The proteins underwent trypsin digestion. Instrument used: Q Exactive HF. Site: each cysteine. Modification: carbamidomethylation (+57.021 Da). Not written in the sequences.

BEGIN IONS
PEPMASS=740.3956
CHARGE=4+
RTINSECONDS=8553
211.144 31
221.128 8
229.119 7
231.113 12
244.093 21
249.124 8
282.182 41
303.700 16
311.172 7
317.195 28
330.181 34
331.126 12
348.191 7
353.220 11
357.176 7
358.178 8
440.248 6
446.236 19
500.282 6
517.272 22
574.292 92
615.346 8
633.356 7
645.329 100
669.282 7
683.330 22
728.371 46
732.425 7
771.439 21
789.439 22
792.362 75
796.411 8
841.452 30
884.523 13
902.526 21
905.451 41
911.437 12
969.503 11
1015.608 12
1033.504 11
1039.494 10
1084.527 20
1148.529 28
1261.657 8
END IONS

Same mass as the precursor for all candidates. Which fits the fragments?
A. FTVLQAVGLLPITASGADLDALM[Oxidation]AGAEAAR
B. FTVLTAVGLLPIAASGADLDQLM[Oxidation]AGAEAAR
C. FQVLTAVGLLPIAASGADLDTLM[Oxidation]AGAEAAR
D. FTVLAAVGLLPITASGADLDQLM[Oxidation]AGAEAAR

The answer is B.

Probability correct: 0.99
Peak assignments:
int LP	211.144
a2	221.128
int DL	229.119
b2-18	231.113
int DQ	244.093
b2	249.124
int PIA	282.182
y3	317.195
b3-18	330.181
int SGAD	331.126
b3	348.191
int LDQ	357.176
int PIAAS	440.248
y4	446.236
y5	517.272
y6	574.292
b6-18	615.346
b6	633.356
y7	645.329
b7	732.425
b8-18	771.439
b8	789.439
y8	792.362
y9-64	841.452
b9-18	884.523
b9	902.526
y9	905.451
y10-64	969.503
b10	1015.608
y10	1033.504
y11-64	1084.527
y11	1148.529